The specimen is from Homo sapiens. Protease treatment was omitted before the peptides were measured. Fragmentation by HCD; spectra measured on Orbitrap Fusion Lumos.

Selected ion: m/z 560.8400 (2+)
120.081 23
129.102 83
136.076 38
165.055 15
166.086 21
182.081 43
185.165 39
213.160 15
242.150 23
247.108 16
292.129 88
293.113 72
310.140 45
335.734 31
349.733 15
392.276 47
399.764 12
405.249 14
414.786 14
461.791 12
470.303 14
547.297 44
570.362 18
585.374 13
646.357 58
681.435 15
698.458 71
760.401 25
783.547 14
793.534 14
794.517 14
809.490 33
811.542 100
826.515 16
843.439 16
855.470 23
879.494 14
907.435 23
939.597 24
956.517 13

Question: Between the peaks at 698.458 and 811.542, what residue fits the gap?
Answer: The observed gap, 113.084, agrees with the residue mass of leucine or isoleucine (L/I), 113.084.

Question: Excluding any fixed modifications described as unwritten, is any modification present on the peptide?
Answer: The answer is no.

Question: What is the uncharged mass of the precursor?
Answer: The expression (m/z − 1.00728) × 2 evaluates to 1119.665 Da.

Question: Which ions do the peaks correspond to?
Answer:
136.076  imm. Y
182.081  y1
242.150  internal IQ
292.129  y2-H2O
293.113  y2-NH3
310.140  y2
349.733  b6++
461.791  b8-NH3++
470.303  b8++
585.374  b5
681.435  b6-NH3
698.458  b6
783.547  a7
793.534  b7-H2O
794.517  b7-NH3
811.542  b7
879.494  y7
939.597  b8

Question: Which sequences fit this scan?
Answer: KLKNTLIQY
Conf.: near certain
Runners-up: nothing close

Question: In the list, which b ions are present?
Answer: b5, b6, b7 and b8.

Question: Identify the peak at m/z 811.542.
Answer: Peak at m/z 811.542, assigned b7: the first 7 residues (KLKNTLI), charge 1+.

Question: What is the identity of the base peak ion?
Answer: The ion b7 gives the peak at m/z 811.542; it corresponds to the first 7 residues (KLKNTLI), charge 1+.

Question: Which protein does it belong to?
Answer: StAR-related lipid transfer protein 4 (STARD4, Q96DR4), residues 13 to 21.